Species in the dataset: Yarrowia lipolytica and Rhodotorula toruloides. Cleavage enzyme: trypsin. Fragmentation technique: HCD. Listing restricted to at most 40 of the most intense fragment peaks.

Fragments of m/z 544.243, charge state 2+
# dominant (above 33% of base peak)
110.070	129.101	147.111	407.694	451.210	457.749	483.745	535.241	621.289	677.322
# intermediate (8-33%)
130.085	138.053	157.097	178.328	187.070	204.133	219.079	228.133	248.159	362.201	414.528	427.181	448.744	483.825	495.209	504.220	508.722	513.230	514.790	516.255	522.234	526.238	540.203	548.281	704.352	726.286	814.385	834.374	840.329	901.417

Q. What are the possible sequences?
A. ADSHEWNTK
Match probability: 99%

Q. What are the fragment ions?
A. 110.070 is Imm-H; 129.101 is y1-H2O; 130.085 is y1-NH3; 147.111 is y1; 187.070 is b2; 248.159 is y2; 362.201 is y3; 407.694 is y6²⁺; 451.210 is y7²⁺; 508.722 is y8²⁺; 535.241 is precursor-H2O²⁺; 540.203 is b5; 548.281 is y4; 677.322 is y5; 726.286 is b6; 814.385 is y6; 840.329 is b7; 901.417 is y7

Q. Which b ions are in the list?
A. b2, b5, b6 and b7.

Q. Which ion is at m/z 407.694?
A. The peak at m/z 407.694 is y6²⁺: the last 6 residues (HEWNTK), charge 2+.

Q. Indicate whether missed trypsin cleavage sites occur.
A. None were missed.